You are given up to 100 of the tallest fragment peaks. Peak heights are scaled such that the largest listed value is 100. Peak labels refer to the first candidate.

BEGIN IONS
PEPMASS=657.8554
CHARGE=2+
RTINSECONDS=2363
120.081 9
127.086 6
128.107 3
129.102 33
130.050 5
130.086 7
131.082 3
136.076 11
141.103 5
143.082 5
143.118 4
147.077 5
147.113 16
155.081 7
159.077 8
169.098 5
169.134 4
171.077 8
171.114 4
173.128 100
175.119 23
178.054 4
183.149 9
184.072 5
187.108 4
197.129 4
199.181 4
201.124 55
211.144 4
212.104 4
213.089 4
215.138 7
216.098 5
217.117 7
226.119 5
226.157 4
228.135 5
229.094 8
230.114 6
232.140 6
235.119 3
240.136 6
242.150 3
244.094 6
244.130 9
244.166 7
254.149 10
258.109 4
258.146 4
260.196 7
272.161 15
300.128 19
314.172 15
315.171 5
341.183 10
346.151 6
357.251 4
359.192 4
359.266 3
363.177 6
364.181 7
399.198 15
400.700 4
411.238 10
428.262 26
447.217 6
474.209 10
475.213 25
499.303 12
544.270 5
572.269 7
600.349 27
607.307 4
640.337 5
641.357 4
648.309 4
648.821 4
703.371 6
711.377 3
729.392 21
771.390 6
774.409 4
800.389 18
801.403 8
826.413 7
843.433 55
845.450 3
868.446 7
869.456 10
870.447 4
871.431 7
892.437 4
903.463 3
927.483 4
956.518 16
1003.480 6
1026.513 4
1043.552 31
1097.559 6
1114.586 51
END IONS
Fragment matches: 175.119 is y1 +R, 499.303 is y5, 600.349 is y6 +T, 729.392 is y7 +E, 843.433 is y8 +N, 956.518 is y9 +L, 1043.552 is y10 +S, 1114.586 is y11 +A, 201.124 is b2 +TV, 272.161 is b3 +A, 359.192 is b4 +S, 711.377 is y7-H2O, 826.413 is y8-NH3, 1026.513 is y10-NH3, 1097.559 is y11-NH3, 254.149 is b3-H2O, 341.183 is b4-H2O, 173.128 is a2, 244.166 is a3, 127.086 is int(PG-CO), 131.082 is int(AS-CO), 143.118 is int(VA-CO), 155.081 is int(PG), 159.077 is int(AS), 169.134 is int(VP-CO), 171.114 is int(VA), 197.129 is int(VP), 216.098 is int(NE-CO), 226.119 is int(PGA), 228.135 is int(LN), 240.136 is int(VAS-H2O), 244.094 is int(NE), 258.146 is int(VAS)
Leading candidate: TVASLNETVPGAR
Confidence: secure
Modified residues: none
Precursor mass error: +1.8 ppm
Backbone bonds with an ion: 8 of 12
Protein: Vacuolar protein sorting-associated protein 45 (VPS45, A0ABP0E4Y6)
Protein positions: 570-582
Order not fixed by the main ion series: T1-V2, V9-A12

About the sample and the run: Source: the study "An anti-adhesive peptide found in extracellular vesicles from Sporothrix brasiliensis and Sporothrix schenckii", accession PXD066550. Sampled organism(s): Sporothrix sp. The digestion used trypsin. The spectra come from Orbitrap Exploris 480, and fragmentation was by HCD.